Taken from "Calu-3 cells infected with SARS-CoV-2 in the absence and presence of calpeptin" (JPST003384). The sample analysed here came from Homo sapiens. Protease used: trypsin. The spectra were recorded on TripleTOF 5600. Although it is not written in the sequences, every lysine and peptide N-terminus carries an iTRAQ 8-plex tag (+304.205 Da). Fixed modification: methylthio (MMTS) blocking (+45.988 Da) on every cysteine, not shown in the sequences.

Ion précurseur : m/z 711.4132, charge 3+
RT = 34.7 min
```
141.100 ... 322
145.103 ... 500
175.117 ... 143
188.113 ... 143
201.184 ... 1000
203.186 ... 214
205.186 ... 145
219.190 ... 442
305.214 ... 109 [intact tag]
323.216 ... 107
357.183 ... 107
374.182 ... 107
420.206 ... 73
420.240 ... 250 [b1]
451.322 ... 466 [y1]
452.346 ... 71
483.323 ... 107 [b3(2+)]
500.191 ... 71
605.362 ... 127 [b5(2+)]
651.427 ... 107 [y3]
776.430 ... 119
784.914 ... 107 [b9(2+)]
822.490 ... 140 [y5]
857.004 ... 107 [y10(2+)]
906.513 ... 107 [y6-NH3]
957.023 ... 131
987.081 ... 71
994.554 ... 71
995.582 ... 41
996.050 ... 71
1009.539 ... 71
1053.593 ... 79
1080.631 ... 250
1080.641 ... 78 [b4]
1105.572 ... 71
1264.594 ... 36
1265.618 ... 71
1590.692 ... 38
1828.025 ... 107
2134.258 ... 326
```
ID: DKLDETGNSLK
How sure: firm, 99%
Monoisotopic mass: 2131.2253 Da
Precursor mass error: -3.5 ppm
Share of listed intensity explained: 25%
Backbone bonds with an ion: 8 of 10
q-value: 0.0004
Protein: DNA topoisomerase 2-alpha (TOP2A, P11388)
Protein positions: 277-287
Organism: Homo sapiens
Neutral mass: 2131.218 Da
Order not shown by the fragments: K2-L3, G7-N8